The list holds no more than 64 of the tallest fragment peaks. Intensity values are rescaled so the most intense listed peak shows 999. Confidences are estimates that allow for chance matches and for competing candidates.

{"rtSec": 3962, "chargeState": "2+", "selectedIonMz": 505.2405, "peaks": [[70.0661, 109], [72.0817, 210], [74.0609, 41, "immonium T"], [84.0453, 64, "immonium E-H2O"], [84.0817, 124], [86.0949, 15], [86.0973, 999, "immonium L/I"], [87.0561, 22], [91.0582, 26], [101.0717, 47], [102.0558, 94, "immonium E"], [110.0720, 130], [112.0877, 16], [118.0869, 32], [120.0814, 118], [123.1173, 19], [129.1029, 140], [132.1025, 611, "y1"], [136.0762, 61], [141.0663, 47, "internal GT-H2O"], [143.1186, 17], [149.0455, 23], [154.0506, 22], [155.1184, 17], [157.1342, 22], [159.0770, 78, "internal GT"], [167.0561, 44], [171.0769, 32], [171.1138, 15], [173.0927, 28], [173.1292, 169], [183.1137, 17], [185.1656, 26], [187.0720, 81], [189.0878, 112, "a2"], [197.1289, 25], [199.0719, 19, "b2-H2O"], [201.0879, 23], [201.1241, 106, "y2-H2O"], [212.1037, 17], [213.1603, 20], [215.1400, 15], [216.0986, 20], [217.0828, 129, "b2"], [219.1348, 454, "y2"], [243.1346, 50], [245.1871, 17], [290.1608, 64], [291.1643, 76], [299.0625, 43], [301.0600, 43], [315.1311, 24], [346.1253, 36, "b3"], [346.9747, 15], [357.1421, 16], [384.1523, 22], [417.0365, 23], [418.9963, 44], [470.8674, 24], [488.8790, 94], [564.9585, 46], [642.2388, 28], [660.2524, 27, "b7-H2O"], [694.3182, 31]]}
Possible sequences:
1. SEESGTSISL | 90%
PTMs: none | Formula: C40H68N10O20 | Calculated monoisotopic mass: 1008.4611 Da | Mass error: +5.3 ppm | Explained intensity: 54% | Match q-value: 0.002 | Measured neutral mass: 1008.466 Da | Order taken from the database: S1-E2, S4-I8

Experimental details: Material from Homo sapiens was analysed. Experimental condition: strain: HAP1; material: cultured cells; extract: HLA class I immunopeptides (W6/32 immunoprecipitation). The workflow contained no protease digestion step. Mass spectrometer: Q Exactive HF. Fragmentation method: HCD.